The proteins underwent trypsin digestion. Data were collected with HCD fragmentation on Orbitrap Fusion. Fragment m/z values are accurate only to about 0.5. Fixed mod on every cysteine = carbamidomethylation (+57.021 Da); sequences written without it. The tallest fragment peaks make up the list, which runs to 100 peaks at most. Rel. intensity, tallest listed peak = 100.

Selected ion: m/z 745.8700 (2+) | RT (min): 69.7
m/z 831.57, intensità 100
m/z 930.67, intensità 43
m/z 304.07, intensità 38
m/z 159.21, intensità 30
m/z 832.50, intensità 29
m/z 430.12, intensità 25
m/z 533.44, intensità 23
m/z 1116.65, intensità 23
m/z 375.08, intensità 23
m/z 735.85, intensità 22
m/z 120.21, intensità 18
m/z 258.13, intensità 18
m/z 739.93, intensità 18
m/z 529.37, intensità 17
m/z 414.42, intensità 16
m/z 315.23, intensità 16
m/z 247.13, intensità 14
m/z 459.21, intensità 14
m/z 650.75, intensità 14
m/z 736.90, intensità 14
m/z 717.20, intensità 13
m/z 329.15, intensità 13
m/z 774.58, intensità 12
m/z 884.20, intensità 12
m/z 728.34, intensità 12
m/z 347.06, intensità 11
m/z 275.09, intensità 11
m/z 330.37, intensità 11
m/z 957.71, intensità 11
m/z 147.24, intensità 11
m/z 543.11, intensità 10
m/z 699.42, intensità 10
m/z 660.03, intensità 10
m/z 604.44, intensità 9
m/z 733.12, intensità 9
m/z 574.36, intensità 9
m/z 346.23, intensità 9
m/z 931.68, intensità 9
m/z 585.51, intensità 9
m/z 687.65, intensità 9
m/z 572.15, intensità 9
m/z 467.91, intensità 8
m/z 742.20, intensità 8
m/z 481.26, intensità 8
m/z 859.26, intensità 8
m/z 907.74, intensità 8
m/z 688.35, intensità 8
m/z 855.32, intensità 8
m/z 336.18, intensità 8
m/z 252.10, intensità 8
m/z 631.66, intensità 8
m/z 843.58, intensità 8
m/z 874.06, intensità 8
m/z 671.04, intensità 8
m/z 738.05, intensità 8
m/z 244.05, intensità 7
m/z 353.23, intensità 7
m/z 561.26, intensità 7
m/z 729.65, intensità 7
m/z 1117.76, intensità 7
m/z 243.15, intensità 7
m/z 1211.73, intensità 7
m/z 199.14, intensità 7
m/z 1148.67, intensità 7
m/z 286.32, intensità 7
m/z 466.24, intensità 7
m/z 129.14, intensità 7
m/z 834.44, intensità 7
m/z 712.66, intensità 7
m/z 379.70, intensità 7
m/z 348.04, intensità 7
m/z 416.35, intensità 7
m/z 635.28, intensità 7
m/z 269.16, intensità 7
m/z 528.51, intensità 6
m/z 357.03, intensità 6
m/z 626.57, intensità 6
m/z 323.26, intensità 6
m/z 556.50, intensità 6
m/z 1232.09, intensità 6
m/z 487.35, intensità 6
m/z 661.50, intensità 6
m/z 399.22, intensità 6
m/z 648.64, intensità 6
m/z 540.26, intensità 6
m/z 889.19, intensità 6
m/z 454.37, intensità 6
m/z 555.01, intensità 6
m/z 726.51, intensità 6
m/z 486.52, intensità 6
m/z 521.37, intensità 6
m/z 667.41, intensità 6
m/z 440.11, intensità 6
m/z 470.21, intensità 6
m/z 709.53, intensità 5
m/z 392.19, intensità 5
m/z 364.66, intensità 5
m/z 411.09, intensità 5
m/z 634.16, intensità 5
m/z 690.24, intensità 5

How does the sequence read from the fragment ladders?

Charge 2+ and m/z 745.8700 put the neutral mass of the precursor at 1489.725 Da.

y ladder (C-terminus first), start = water + proton (19.018):
y1 147.24: +128.22 = K/Q
y2 275.09: +127.85 = K/Q
y3 346.23: +71.14 = A
y4 459.21: +112.98 = L/I
y5 574.36: +115.15 = D
y6 687.65: +113.29 = L/I
y7 774.58: +86.93 = S
y8 831.57: +56.99 = G
y9 930.67: +99.10 = V
y10 1116.65: +185.98 = W
Intact peptide (MH+) less the final y ion: 374.08 = an open gap

b series from the N-terminal end, starting value H+ (1.007):
b2 247.13: +246.12 = a gap (could be D + M, or F + V, or M(+15.99) + V, in either order)
b3 304.07: +56.94 = G
b4 375.08: +71.01 = A
b5 561.26: +186.18 = W
b 717.20: +155.94 = a gap (could be R, or G + V, in either order)

Partial sequence: <246.12>GAWVGSLDLA(K/Q)(K/Q). Any L could be I.

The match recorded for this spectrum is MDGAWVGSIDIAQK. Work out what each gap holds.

The gap of 246.12 is MD, calculated 246.067.
Calculated mass 1489.724 Da; observed 1489.725 Da.

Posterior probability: 99%
What each peak is: 129.14 -> y1-H2O+, 147.24 -> y1+, 159.21 -> W immonium, 247.13 -> b2+, 258.13 -> y2-NH3+, 275.09 -> y2+, 304.07 -> b3+, 329.15 -> y3-NH3+, 346.23 -> y3+, 347.06 -> a4+, 357.03 -> b4-H2O+, 375.08 -> b4+, 459.21 -> y4+, 543.11 -> b5-H2O+, 561.26 -> b5+, 574.36 -> y5+, 687.65 -> y6+, 699.42 -> b7-H2O+, 717.20 -> b7+, 774.58 -> y7+, 831.57 -> y8+, 832.50 -> y8+ isotope, 930.67 -> y9+, 931.68 -> y9+ isotope, 1116.65 -> y10+, 1117.76 -> y10+ isotope